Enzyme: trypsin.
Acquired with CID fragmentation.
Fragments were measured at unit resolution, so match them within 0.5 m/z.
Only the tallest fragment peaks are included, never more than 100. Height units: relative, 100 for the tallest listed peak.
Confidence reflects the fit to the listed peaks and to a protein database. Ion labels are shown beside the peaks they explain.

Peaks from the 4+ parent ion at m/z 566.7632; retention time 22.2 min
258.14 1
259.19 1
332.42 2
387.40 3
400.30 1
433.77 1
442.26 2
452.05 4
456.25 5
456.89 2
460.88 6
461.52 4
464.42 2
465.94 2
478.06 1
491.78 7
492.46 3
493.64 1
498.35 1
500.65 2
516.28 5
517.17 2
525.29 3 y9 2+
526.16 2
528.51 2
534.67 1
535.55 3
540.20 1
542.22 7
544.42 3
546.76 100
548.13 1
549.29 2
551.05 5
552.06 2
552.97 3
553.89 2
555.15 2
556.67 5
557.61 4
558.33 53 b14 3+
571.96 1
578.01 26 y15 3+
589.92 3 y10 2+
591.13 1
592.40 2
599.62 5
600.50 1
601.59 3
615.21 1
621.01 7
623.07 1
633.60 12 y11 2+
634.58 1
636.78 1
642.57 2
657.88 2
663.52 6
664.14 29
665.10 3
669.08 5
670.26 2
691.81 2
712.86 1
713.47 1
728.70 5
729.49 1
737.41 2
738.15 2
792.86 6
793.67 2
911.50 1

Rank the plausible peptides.
QFEETRHASEEEKAQM(+15.99)AAR, 99%

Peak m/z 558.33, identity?
Ion: b14 3+. m/z: 558.33. Corresponds to the first 14 residues (QFEETRHASEEEKA), charge 3+.

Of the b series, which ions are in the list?
b14.

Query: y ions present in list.
y9, y10, y11 and y15.